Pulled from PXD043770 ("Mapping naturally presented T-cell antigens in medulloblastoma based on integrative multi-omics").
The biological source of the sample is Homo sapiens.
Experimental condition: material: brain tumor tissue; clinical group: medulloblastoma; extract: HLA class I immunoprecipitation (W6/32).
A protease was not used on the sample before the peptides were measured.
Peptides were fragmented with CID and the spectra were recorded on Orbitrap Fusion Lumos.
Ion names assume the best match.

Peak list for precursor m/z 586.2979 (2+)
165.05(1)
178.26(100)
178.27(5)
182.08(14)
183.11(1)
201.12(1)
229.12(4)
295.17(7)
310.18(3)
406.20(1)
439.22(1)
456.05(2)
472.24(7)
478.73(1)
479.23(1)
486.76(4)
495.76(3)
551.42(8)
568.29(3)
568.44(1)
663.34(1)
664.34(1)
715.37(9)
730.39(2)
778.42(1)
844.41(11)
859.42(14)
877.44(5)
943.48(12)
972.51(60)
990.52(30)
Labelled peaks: [(182.08, "y1 +Y"), (295.17, "y2 +I"), (715.37, "y5 +KYE"), (844.41, "y6 +E"), (943.48, "y7 +V"), (472.24, "y7++"), (229.12, "b2 +EV"), (877.44, "b7"), (439.22, "b7++"), (990.52, "b8 +I"), (495.76, "b8++"), (406.20, "y3-H2O"), (310.18, "b3-H2O"), (730.39, "b6-H2O"), (859.42, "b7-H2O"), (972.51, "b8-H2O"), (486.76, "b8-H2O++"), (201.12, "a2")]
Possible identities: {"EVVEKYEIY": "99%"}
Modifications: none
Calculated mass: 1170.5809 Da
Intensity explained: 60%
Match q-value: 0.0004
Protein match: Kinetochore protein Nuf2 (NUF2, Q9BZD4)
Protein positions: 271-279
Species: Homo sapiens
Order not shown by the fragments: E1-V2, K5-E7